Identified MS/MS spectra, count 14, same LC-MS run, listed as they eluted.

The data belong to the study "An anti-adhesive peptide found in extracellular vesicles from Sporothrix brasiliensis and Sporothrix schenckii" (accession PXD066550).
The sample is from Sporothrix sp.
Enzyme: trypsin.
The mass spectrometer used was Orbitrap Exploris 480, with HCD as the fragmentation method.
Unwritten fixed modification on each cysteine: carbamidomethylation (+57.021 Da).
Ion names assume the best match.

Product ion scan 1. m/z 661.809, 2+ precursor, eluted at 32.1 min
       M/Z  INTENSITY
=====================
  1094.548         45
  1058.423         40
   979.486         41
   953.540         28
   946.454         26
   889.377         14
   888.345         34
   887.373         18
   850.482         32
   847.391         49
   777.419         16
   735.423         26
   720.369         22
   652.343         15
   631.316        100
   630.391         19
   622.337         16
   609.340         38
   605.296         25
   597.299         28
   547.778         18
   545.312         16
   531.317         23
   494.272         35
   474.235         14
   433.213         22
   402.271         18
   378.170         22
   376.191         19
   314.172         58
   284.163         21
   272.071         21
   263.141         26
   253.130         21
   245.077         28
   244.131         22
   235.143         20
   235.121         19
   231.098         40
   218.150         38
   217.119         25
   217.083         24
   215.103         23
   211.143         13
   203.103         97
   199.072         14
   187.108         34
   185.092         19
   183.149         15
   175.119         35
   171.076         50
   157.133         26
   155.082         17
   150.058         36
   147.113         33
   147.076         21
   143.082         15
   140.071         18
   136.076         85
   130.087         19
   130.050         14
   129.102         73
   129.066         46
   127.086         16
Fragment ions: [(147.113, "y_1 +K"), (218.150, "y_2 +A"), (402.271, "y_4 +AL"), (531.317, "y_5 +E"), (777.419, "y_7 +M[+15.9949]V"), (129.102, "y_1-H2O"), (130.087, "y_1-NH3"), (272.071, "b_2-H2O")]
Best candidate: ECQQM[+15.9949]VEALAK (fairly high)

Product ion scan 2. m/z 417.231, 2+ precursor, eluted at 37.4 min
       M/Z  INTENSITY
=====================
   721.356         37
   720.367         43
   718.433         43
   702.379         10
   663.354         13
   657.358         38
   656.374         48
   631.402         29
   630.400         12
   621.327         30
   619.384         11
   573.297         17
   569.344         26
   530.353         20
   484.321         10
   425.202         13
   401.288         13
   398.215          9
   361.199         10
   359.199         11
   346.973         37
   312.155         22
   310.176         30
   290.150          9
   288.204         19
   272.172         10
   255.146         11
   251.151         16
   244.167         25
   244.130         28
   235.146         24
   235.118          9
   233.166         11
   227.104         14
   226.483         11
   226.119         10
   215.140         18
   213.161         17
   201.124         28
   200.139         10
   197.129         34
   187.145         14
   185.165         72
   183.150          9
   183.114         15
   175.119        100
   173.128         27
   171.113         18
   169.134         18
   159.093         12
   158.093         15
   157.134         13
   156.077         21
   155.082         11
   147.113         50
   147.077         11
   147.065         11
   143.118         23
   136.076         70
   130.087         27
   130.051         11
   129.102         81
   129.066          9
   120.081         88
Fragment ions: [(175.119, "y_1 +R"), (288.204, "y_2 +L"), (401.288, "y_3 +I"), (663.354, "y_5 +DM[+15.9949]"), (720.367, "y_6 +G"), (171.113, "b_2 +LG"), (158.093, "y_1-NH3"), (484.321, "y_4-CH4SO"), (656.374, "y_6-CH4SO"), (143.118, "a_2")]
Best candidate: LGDM[+15.9949]ILR (high)

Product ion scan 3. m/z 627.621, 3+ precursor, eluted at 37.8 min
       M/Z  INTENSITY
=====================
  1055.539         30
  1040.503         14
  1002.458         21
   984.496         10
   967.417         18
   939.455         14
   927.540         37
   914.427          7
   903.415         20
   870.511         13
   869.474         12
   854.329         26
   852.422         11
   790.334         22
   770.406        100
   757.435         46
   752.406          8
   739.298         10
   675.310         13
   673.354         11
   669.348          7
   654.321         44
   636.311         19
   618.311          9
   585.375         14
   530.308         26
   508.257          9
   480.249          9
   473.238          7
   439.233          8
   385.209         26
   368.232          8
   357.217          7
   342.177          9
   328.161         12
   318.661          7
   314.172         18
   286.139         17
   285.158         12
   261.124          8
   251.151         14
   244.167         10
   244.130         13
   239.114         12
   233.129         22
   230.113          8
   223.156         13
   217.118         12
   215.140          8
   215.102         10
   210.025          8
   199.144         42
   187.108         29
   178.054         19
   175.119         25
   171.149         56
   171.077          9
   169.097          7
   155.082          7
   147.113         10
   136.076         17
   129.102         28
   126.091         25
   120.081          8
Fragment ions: [(175.119, "y_1 +R"), (739.298, "y_6"), (854.329, "y_7 +D"), (967.417, "y_8 +L"), (239.114, "b_2 +TH"), (439.233, "b_4 +SL"), (654.321, "b_6 +SQ"), (914.427, "b_8 +PY"), (675.310, "y_6-CH4SO"), (790.334, "y_7-CH4SO"), (903.415, "y_8-CH4SO"), (508.257, "b_5-H2O"), (636.311, "b_6-H2O"), (318.661, "b_6-H2O^2"), (136.076, "imm. Y")]
Best candidate: THSLSQPYLDSDM[+15.9949]QSR (fairly high)

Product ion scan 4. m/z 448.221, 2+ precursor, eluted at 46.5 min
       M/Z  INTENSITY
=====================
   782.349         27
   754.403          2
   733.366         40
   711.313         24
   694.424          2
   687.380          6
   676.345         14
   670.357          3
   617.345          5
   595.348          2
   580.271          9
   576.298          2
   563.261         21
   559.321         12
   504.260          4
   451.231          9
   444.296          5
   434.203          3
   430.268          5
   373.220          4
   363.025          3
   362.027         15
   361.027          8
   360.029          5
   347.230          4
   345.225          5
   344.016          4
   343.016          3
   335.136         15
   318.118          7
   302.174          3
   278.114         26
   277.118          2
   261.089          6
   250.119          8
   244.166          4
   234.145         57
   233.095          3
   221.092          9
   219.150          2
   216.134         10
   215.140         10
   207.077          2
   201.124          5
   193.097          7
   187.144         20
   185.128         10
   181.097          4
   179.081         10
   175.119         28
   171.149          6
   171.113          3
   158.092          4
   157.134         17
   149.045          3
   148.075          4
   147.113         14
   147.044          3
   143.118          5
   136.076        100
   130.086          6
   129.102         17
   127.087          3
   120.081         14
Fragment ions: [(175.119, "y_1 +R"), (451.231, "y_3 +FE"), (580.271, "y_4 +E"), (711.313, "y_5 +M"), (782.349, "y_6 +A"), (185.128, "b_2 +IA"), (158.092, "y_1-NH3"), (434.203, "y_3-NH3"), (157.134, "a_2"), (120.081, "imm. F")]
Best candidate: IAMEFER (high)
Probably co-isolated: VVNYNHLMPTR (3+, m/z 448.57): y_3 373.220, y_4 504.260, y_5 617.345, y_6 754.403

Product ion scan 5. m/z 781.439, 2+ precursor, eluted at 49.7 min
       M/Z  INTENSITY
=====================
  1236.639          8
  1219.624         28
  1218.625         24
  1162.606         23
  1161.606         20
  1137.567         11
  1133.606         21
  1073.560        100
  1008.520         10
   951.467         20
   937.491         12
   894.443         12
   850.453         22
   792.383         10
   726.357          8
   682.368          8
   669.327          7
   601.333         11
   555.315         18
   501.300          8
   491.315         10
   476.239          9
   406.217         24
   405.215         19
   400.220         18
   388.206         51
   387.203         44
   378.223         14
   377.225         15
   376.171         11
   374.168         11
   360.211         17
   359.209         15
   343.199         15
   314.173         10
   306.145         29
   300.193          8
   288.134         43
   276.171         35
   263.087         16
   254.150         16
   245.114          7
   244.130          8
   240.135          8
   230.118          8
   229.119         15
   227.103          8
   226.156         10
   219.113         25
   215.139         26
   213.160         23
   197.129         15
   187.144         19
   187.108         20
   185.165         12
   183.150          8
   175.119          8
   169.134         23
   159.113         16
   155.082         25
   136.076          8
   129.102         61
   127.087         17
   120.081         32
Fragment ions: [(175.119, "y_1 +R"), (682.368, "y_6"), (850.453, "y_8 +PA"), (937.491, "y_9 +S"), (1008.520, "y_10 +A"), (1137.567, "y_11 +E"), (1236.639, "y_12 +V"), (213.160, "b_2 +VL"), (1218.625, "y_12-H2O"), (1219.624, "y_12-NH3"), (185.165, "a_2")]
Best candidate: VLIVEASPAPQGPQR (fairly high)

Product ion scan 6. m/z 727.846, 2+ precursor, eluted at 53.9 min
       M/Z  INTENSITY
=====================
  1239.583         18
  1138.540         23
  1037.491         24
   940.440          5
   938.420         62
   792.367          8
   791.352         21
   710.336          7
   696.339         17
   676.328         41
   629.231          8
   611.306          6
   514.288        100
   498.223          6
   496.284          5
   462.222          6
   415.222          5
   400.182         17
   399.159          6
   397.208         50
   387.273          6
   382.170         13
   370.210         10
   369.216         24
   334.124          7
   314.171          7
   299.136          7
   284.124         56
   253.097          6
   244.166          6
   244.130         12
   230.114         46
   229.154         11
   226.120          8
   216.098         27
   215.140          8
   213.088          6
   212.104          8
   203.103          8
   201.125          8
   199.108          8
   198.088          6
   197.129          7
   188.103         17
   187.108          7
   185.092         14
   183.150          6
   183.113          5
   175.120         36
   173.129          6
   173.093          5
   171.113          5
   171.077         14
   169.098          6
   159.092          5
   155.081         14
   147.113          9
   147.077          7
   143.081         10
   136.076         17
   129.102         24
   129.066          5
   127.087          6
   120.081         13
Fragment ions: [(175.120, "y_1 +R"), (676.328, "y_6"), (791.352, "y_7 +D"), (938.420, "y_8 +F"), (1037.491, "y_9 +V"), (1138.540, "y_10 +T"), (1239.583, "y_11 +T"), (216.098, "b_2 +NT"), (198.088, "b_2-H2O"), (299.136, "b_3-H2O"), (400.182, "b_4-H2O"), (188.103, "a_2"), (120.081, "imm. F")]
Best candidate: NTTTVFDGSELDR (high)

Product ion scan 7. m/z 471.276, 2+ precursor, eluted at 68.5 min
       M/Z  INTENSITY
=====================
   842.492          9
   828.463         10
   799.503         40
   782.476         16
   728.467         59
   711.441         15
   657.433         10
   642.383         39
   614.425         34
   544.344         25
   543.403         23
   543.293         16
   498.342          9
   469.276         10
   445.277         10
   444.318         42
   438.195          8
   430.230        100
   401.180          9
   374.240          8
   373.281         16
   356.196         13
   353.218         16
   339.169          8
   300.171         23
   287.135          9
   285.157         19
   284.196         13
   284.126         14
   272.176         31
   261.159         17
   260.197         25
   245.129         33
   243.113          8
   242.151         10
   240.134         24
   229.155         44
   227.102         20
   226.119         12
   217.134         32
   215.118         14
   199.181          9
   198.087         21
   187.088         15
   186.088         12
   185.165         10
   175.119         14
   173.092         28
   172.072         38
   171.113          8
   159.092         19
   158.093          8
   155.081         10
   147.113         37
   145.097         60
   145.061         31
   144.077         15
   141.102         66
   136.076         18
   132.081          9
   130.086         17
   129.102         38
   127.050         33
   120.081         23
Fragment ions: [(147.113, "y_1 +K"), (430.230, "y_4 +PGE"), (642.383, "y_6 +VL"), (828.463, "y_7 +W"), (300.171, "b_2 +LW"), (129.102, "y_1-H2O"), (130.086, "y_1-NH3"), (272.176, "a_2"), (159.092, "imm. W")]
Best candidate: LWVLPGEK (high)

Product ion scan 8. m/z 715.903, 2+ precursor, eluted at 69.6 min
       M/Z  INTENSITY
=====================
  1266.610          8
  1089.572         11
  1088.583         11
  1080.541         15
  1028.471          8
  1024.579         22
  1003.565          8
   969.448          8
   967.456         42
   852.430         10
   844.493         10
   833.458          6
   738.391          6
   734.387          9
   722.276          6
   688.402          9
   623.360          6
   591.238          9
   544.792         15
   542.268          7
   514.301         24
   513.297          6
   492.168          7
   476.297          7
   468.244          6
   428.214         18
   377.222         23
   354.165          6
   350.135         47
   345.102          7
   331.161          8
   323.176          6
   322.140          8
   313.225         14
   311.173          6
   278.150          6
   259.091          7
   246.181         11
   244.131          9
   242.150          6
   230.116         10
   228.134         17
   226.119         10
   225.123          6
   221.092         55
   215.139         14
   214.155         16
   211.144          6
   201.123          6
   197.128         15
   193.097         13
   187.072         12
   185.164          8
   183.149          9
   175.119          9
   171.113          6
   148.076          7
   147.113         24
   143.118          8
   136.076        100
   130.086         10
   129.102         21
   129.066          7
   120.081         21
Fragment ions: [(147.113, "y_1 +K"), (514.301, "y_5"), (734.387, "y_7 +GY"), (833.458, "y_8 +V"), (1003.565, "y_10 +GL"), (242.150, "b_2 +QI"), (129.102, "y_1-H2O"), (130.086, "y_1-NH3"), (225.123, "b_2-NH3"), (311.173, "b_3-H2O"), (468.244, "b_5-NH3"), (214.155, "a_2"), (226.119, "int. SVG-H2O"), (244.131, "int. SVG"), (136.076, "imm. Y")]
Best candidate: QISVGLVGYPNVGK (fairly high)
Probably co-isolated: LGGIPM[+15.9949]GVIAVETR (2+, m/z 714.90): b_2 171.113, y_1 175.119, b_3 228.134, y_6 688.402, y_8 844.493, y_10 1088.583

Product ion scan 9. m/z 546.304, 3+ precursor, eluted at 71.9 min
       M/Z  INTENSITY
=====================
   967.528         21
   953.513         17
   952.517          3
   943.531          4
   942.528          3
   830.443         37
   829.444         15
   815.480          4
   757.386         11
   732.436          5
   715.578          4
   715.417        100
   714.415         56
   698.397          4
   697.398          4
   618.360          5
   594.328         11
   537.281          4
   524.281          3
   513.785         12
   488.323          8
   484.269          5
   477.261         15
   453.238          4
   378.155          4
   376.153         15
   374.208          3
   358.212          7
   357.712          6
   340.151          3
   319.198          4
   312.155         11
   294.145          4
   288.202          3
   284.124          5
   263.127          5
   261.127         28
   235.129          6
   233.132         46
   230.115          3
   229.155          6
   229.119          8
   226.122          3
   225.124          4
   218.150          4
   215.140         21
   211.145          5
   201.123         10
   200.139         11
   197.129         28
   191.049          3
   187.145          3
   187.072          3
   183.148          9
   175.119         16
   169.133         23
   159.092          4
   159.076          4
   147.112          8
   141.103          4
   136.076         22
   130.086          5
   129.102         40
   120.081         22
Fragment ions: [(147.112, "y_1 +K"), (218.150, "y_2 +A"), (319.198, "y_3 +T"), (594.328, "y_5 +FQ"), (757.386, "y_6 +Y"), (967.528, "y_8 +PI"), (484.269, "y_8^2"), (129.102, "y_1-H2O"), (130.086, "y_1-NH3"), (200.139, "y_2-H2O"), (201.123, "y_2-NH3"), (225.124, "b_2-H2O"), (340.151, "b_3-H2O"), (453.238, "b_4-H2O"), (524.281, "b_5-H2O"), (513.785, "b_9-NH3^2"), (215.140, "a_2"), (374.208, "int. PIY"), (120.081, "imm. F"), (136.076, "imm. Y")]
Best candidate: ELDLAKPIYFQTAK (fairly high)

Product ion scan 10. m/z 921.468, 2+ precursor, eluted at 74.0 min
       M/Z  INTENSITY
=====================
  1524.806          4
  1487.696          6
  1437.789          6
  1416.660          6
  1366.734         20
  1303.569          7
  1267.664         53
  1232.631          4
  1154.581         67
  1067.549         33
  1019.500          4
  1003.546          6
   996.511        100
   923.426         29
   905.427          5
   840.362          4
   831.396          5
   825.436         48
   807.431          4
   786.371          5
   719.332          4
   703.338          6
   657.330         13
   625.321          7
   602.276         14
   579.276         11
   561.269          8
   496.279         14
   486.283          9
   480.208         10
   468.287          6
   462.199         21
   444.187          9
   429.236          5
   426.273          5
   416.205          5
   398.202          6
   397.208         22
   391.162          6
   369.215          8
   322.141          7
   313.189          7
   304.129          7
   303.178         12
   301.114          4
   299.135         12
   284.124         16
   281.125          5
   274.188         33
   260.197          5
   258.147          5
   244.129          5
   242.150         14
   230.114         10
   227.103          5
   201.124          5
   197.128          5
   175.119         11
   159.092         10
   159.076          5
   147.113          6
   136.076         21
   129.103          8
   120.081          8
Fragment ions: [(175.119, "y_1 +R"), (303.178, "y_2 +Q"), (703.338, "y_6"), (831.396, "y_7 +Q"), (1303.569, "y_11"), (1416.660, "y_12 +I"), (1487.696, "y_13 +A"), (242.150, "b_3 +GAL"), (426.273, "b_5 +IA")]
Best candidate: GALIAIDDELQTPSDQR (fairly high)

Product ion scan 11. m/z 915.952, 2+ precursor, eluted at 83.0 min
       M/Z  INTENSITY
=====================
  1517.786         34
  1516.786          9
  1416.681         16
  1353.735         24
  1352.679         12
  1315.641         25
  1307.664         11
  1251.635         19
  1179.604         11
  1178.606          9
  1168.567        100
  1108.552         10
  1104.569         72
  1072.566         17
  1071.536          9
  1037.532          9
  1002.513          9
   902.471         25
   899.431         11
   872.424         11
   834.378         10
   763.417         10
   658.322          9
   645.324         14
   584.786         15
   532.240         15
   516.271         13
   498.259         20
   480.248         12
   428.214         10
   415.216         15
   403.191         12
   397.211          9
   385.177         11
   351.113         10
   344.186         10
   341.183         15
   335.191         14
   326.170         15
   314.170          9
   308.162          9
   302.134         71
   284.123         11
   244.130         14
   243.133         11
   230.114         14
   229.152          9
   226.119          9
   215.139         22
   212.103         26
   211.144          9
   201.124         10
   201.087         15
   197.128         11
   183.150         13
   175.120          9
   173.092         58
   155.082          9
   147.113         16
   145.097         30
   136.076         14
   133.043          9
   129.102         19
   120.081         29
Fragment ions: [(147.113, "y_1 +K"), (335.191, "y_3 +ST"), (1168.567, "y_10"), (584.786, "y_10^2"), (1315.641, "y_11 +F"), (658.322, "y_11^2"), (1416.681, "y_12 +T"), (173.092, "b_2 +TA"), (302.134, "b_3 +E"), (415.216, "b_4 +L"), (516.271, "b_5 +T"), (129.102, "y_1-H2O"), (1104.569, "y_10-CH4SO"), (1251.635, "y_11-CH4SO"), (1352.679, "y_12-CH4SO"), (155.082, "b_2-H2O"), (284.123, "b_3-H2O"), (397.211, "b_4-H2O"), (498.259, "b_5-H2O"), (645.324, "b_6-H2O"), (145.097, "a_2"), (197.128, "int. LT-H2O"), (201.087, "int. AE"), (201.124, "int. LS"), (215.139, "int. LT"), (243.133, "int. EL"), (314.170, "int. AEL"), (120.081, "imm. F")]
Best candidate: TAELTFPSNFM[+15.9949]QLSTK (high)

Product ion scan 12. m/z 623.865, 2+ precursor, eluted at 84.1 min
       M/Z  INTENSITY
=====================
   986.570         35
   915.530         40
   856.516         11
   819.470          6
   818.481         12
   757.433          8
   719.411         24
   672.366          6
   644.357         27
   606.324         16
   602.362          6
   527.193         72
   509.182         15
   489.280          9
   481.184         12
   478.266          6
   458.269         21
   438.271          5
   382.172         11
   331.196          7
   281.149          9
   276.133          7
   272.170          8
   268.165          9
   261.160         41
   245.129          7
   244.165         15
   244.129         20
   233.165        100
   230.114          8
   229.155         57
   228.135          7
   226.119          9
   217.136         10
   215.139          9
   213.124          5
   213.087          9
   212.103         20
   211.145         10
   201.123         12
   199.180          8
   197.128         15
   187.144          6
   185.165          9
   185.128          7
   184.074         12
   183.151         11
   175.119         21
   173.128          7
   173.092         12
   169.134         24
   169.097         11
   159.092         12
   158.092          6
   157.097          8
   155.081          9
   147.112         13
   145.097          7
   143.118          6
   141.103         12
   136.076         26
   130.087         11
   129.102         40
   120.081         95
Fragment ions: [(147.112, "y_1 +K"), (244.165, "y_2 +P"), (331.196, "y_3 +S"), (478.266, "y_4 +F"), (606.324, "y_5 +Q"), (719.411, "y_6 +L"), (818.481, "y_7 +V"), (915.530, "y_8 +P"), (458.269, "y_8^2"), (986.570, "y_9 +A"), (261.160, "b_2 +FI"), (129.102, "y_1-H2O"), (130.087, "y_1-NH3"), (233.165, "a_2"), (268.165, "int. APV"), (438.271, "int. PVLQ"), (120.081, "imm. F")]
Best candidate: FIAPVLQFSPK (high)

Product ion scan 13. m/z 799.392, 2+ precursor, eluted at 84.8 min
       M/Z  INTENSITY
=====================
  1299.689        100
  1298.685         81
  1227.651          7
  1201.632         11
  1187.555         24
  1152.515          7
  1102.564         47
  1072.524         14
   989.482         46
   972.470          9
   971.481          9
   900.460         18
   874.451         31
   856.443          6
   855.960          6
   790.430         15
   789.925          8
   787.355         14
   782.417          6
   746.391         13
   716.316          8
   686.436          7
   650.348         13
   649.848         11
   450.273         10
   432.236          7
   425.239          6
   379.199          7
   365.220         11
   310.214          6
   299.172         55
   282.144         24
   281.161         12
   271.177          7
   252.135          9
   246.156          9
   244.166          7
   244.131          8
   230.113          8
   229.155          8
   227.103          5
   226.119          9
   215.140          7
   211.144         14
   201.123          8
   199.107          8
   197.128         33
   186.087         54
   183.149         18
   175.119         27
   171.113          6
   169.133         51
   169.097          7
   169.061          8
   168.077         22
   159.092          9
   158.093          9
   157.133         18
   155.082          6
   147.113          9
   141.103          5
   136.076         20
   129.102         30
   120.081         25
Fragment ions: [(175.119, "y_1 +R"), (246.156, "y_2 +A"), (716.316, "y_5 +FCY"), (787.355, "y_6 +A"), (971.481, "y_8 +AL"), (1072.524, "y_9 +T"), (1187.555, "y_10 +D"), (227.103, "b_2 +EP"), (158.093, "y_1-NH3"), (199.107, "a_2"), (120.081, "imm. F"), (136.076, "imm. Y")]
Best candidate: EPAIDTALAFCYAR (high)
Probably co-isolated: QGLPVIDQSNLWAR (2+, m/z 798.93): b_2 186.087, b_3 299.172, y_3 432.236, y_6 746.391, y_7 874.451, y_8 989.482, y_9 1102.564, y_10 1201.632, y_11 1298.685

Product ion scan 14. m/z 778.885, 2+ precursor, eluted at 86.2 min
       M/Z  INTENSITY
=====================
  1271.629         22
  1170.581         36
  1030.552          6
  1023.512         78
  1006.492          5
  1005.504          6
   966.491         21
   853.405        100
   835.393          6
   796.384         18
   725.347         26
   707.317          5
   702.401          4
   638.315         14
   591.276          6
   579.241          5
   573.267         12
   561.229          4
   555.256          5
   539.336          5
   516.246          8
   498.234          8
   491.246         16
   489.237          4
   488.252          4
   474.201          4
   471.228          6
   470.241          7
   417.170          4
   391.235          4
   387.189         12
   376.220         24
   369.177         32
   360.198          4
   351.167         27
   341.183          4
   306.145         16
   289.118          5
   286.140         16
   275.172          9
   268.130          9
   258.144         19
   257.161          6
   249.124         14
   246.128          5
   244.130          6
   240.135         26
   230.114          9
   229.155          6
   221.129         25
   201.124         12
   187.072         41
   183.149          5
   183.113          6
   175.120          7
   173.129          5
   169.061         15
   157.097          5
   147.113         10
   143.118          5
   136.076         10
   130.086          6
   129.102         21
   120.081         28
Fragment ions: [(147.113, "y_1 +K"), (275.172, "y_2 +Q"), (376.220, "y_3 +T"), (491.246, "y_4 +D"), (638.315, "y_5 +F"), (725.347, "y_6 +S"), (796.384, "y_7 +A"), (853.405, "y_8 +G"), (966.491, "y_9 +I"), (1023.512, "y_10 +G"), (1170.581, "y_11 +F"), (1271.629, "y_12 +T"), (187.072, "b_2 +EG"), (286.140, "b_3 +V"), (387.189, "b_4 +T"), (591.276, "b_6 +FG"), (129.102, "y_1-H2O"), (130.086, "y_1-NH3"), (257.161, "y_2-H2O"), (835.393, "y_8-H2O"), (1005.504, "y_10-H2O"), (1006.492, "y_10-NH3"), (169.061, "b_2-H2O"), (268.130, "b_3-H2O"), (369.177, "b_4-H2O"), (516.246, "b_5-H2O"), (573.267, "b_6-H2O"), (258.144, "a_3"), (157.097, "int. GV"), (173.129, "int. VT-CO"), (183.113, "int. VT-H2O"), (201.124, "int. VT"), (221.129, "int. TF-CO"), (230.114, "int. TQ"), (249.124, "int. TF"), (306.145, "int. TFG"), (120.081, "imm. F")]
Best candidate: EGVTFGIGASFDTQK (high)